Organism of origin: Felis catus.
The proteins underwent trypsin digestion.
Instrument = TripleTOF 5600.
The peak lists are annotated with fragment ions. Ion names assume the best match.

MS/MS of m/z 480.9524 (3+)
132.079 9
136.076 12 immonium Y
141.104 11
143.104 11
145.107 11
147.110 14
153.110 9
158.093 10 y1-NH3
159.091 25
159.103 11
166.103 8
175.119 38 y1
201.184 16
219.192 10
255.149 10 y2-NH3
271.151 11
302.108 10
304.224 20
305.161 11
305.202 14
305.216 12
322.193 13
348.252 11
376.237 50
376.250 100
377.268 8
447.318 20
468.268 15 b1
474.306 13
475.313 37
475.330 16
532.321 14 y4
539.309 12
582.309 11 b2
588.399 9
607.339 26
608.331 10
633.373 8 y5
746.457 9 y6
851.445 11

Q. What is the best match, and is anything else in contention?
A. [+304.2054]-YNIITFLPR
Assignment confidence: high, 99%

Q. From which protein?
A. Phospholipid-transporting ATPase (ATP8A1, A0ABI7YZ71), residues 59 to 67.